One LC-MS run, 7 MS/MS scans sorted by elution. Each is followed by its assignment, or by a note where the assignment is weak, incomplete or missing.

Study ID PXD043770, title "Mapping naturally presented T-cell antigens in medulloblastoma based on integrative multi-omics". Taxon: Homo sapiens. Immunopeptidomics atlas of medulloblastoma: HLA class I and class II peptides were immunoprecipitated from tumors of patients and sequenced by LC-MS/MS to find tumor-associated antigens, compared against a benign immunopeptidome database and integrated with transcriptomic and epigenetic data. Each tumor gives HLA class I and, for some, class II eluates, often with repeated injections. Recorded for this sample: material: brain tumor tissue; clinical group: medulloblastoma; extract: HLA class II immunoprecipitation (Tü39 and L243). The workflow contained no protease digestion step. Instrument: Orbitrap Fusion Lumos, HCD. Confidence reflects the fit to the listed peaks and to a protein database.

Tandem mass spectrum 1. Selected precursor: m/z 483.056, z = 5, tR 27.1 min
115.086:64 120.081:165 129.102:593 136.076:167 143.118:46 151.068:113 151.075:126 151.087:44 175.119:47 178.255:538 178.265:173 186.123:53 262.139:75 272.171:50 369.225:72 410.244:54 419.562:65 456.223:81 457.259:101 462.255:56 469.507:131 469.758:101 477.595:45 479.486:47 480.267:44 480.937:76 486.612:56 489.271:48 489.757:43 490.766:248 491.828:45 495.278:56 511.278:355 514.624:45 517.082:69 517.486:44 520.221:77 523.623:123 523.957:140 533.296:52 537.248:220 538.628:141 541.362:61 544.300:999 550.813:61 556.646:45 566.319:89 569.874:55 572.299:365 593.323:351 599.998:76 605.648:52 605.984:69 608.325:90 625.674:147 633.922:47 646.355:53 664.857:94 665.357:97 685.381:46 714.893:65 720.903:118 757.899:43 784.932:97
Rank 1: no reliable match

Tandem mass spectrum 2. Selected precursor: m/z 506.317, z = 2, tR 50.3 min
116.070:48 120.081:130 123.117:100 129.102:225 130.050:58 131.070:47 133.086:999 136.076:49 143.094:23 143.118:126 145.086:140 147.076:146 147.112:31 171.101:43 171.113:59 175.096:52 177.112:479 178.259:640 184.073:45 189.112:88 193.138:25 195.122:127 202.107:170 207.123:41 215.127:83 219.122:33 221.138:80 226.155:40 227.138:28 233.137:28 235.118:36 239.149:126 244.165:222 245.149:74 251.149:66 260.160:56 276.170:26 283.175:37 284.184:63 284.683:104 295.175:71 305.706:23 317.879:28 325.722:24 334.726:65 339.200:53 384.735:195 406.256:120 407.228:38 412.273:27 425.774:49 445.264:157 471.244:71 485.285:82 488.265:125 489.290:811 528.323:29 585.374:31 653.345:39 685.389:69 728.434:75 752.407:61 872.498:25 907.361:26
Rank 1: no confident match

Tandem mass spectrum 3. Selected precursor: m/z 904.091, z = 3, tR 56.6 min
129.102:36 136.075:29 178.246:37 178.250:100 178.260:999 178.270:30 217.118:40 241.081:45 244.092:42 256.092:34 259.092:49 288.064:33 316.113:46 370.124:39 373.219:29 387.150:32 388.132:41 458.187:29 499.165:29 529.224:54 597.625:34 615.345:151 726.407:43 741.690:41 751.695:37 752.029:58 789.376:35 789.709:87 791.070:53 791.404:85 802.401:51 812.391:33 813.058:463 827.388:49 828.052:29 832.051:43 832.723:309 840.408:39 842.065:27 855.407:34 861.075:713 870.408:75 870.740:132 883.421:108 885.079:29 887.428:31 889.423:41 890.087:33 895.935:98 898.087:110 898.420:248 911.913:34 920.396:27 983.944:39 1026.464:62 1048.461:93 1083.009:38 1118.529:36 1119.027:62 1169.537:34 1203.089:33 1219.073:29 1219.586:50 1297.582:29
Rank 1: none found

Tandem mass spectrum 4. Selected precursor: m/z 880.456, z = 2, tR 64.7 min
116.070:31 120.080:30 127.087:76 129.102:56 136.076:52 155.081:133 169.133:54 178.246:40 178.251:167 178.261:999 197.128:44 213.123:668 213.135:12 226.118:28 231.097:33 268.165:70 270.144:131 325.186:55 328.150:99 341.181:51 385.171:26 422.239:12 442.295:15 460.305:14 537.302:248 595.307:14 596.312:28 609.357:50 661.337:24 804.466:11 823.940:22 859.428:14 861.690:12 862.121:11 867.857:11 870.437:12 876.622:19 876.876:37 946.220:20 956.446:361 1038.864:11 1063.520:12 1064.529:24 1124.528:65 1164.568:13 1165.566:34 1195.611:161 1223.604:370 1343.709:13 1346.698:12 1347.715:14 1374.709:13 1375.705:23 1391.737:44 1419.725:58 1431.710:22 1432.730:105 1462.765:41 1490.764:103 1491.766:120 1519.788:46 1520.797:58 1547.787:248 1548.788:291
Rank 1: YSSIRSFDPAVPVAGPP, 90%
Matched intensity: 64%
Protein's organism: Homo sapiens
Annotation: 116.070 (y1), 120.080 (imm. F), 127.087 (internal GP-CO), 136.076 (imm. Y), 155.081 (internal GP), 169.133 (internal VP-CO), 197.128 (internal VP), 213.123 (y2), 226.118 (internal AGP), 268.165 (internal PAV), 270.144 (y3), 325.186 (internal PVAG), 341.181 (y4), 422.239 (internal PVAGP), 537.302 (y6), 804.466 (y9), 956.446 (b8), 1124.528 (b10), 1195.611 (a11), 1223.604 (b11), 1391.737 (a13), 1419.725 (b13), 1462.765 (a14), 1490.764 (b14), 1491.766 (b14 M+1), 1519.788 (a15), 1520.797 (a15 M+1), 1547.787 (b15), 1548.788 (b15 M+1)

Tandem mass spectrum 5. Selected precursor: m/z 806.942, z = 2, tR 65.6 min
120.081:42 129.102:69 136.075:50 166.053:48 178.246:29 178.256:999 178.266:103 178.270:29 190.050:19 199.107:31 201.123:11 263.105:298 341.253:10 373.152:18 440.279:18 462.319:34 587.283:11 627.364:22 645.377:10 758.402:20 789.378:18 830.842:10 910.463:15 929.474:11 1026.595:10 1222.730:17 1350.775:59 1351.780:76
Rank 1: IKVLPTWSTPVQPM(+15.99), 90%
Matched intensity: 27%
Protein's organism: Homo sapiens
Annotation: 166.053 (y1), 199.107 (y2-CH4SO), 263.105 (y2), 341.253 (b3), 373.152 (y3-H2O), 587.283 (y5), 1026.595 (b9), 1350.775 (b12), 1351.780 (b12 M+1)

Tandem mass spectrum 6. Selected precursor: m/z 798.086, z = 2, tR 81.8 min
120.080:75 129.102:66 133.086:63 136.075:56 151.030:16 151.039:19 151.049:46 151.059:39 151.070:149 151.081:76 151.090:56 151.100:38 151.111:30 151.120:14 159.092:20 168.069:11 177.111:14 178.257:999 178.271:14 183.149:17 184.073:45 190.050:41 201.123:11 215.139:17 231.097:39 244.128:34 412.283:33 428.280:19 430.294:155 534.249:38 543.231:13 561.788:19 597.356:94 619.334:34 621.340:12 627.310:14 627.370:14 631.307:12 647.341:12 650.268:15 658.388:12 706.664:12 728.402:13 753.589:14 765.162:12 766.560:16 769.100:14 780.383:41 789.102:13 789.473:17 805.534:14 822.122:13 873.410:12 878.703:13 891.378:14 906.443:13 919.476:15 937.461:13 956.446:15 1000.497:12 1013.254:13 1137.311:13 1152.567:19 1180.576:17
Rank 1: unidentified

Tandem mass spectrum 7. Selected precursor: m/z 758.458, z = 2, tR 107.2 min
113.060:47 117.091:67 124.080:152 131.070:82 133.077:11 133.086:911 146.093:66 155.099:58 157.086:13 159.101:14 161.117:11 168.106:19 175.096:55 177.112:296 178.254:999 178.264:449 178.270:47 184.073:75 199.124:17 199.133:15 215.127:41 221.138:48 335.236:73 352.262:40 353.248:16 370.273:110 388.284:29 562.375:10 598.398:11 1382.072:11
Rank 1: unknown